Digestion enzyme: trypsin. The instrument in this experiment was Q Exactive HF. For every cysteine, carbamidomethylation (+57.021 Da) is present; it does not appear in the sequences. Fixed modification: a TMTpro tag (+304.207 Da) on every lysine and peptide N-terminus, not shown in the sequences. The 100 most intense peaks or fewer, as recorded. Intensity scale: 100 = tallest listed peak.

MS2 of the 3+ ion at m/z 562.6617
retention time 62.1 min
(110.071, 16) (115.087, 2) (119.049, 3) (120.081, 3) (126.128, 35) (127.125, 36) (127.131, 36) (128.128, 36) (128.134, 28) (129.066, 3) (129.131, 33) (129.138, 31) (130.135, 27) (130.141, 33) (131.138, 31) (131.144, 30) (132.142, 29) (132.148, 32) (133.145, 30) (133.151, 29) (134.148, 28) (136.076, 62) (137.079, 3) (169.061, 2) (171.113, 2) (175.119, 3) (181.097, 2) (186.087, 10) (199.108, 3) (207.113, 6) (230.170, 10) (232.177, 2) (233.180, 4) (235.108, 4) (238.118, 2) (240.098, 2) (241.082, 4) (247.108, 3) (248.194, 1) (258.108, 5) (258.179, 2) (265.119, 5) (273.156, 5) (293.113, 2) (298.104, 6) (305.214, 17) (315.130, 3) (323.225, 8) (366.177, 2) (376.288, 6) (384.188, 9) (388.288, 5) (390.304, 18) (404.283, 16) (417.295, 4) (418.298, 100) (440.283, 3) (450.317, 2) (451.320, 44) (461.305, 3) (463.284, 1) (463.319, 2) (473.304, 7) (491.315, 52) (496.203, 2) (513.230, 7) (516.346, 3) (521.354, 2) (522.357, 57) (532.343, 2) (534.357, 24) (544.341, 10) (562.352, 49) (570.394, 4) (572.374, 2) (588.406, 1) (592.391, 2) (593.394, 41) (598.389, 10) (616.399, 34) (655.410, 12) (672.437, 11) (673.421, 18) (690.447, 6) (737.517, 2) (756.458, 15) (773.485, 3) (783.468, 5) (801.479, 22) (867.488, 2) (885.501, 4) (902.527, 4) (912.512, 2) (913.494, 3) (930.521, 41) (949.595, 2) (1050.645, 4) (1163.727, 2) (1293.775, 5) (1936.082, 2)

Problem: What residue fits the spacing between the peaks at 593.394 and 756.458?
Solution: The difference is 163.064, which corresponds to tyrosine (Y), residue mass 163.063.

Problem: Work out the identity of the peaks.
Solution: [(451.32, "y1"), (522.36, "y2"), (593.39, "y3"), (756.46, "y4"), (885.50, "y5"), (418.30, "b1"), (616.40, "b3"), (673.42, "b4"), (801.48, "b5"), (930.52, "b6"), (867.49, "y5-H2O"), (598.39, "b3-H2O"), (655.41, "b4-H2O"), (783.47, "b5-H2O"), (912.51, "b6-H2O"), (913.49, "b6-NH3"), (390.30, "a1"), (588.41, "a3"), (773.49, "a5"), (902.53, "a6"), (171.11, "int(PT-CO)"), (181.10, "int(PT-H2O)"), (186.09, "int(GQ)"), (199.11, "int(PT)"), (207.11, "int(YA-CO)"), (235.11, "int(YA)"), (240.10, "int(QE-H2O)"), (258.11, "int(QE)"), (265.12, "int(EY-CO)"), (293.11, "int(EY)"), (315.13, "int(GQE)"), (384.19, "int(PTGQ)"), (513.23, "int(PTGQE)"), (136.08, "imm(Y)"), (305.21, "tag ion"), (126.13, "reporter"), (127.13, "reporter"), (127.13, "reporter"), (128.13, "reporter"), (128.13, "reporter"), (129.13, "reporter"), (129.14, "reporter"), (130.14, "reporter"), (130.14, "reporter"), (131.14, "reporter"), (131.14, "reporter"), (132.14, "reporter"), (132.15, "reporter"), (133.15, "reporter"), (133.15, "reporter"), (134.15, "reporter"), (137.08, "imm(Y) M+1")]

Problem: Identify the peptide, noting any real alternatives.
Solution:
#1 IPTGQEYAAK (very high, 99%)